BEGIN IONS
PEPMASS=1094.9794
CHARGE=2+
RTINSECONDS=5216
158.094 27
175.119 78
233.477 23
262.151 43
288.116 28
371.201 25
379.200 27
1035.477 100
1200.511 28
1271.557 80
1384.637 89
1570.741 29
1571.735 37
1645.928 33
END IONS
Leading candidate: TADMEAWLADSDYNQVTMK
How sure: high
Mods: none | Chemical formula: C93H141N23O34S2 | Precursor mass error: -0.5 ppm | Explained intensity: 49% | Backbone bonds with an ion: 6 of 18 | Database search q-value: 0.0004 | Order not fixed by the main ion series: T1-D3, M4-A6, D10-V16, T17-K19
Assignments: 288.116 b3, 379.200 y3, 1200.511 y10, 1271.557 y11, 1384.637 y12, 1570.741 y13, 1571.735 y13 13C

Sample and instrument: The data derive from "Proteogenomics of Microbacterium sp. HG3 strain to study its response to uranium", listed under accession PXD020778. Taxon: Microbacterium sp. Experimental condition: strain: HG3. The protein sample was treated with trypsin for digestion. The mass spectrometer used for acquisition was Q Exactive HF.